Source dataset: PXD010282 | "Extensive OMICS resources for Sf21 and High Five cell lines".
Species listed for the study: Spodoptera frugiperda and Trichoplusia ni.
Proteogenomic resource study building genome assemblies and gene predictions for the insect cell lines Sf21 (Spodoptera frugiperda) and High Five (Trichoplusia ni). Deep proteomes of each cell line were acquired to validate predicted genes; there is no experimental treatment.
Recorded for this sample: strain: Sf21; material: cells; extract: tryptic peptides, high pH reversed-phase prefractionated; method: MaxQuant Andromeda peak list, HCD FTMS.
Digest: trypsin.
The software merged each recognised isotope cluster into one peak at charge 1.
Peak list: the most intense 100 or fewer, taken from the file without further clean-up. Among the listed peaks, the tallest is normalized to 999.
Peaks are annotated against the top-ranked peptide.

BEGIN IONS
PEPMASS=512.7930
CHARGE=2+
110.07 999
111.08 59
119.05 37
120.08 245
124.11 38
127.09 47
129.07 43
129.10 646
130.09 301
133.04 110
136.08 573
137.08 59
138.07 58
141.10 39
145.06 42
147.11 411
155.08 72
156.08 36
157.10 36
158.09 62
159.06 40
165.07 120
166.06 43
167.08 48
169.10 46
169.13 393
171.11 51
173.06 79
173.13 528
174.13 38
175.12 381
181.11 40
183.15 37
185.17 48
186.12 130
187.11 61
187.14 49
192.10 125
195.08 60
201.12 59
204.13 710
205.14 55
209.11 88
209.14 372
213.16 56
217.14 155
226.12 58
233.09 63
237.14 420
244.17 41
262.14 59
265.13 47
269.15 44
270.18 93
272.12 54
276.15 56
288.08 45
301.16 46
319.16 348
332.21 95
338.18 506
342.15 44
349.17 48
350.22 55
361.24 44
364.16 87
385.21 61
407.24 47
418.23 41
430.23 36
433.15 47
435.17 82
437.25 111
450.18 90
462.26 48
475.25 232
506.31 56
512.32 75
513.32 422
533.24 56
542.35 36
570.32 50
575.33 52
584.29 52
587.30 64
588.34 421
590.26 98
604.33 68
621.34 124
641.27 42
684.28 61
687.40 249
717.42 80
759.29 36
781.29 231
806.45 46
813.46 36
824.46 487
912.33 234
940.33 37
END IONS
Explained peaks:
y1: 147.11
y2: 204.13
y3: 319.16
y4: 418.23
y5: 475.25
y6: 588.34
y7: 687.40
y8: 824.46
b2: 201.12
b3: 338.18
b4: 437.25
y1-18: 129.10
y1-17: 130.09
y2-18: 186.12
y2-17: 187.11
y6-18: 570.32
y8-18: 806.45
a2: 173.13
int(DG-28): 145.06
int(GV): 157.10
int(LG): 171.11
int(DG): 173.06
int(VL-28): 185.17
int(VH-28): 209.14
int(VL): 213.16
int(VH): 237.14
int(GVD): 272.12
int(HVL): 350.22
int(LGVD): 385.21
int(HVLG): 407.24
imm. H: 110.07
imm. H isotope: 111.08
a2 isotope: 174.13
y2 isotope: 205.14
Assignment: TVHVLGVDGK (99%)
Elemental formula: C45H77N13O14
Error: +0.1 ppm
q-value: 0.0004
Species: Spodoptera frugiperda
Order taken from the database: T1-V2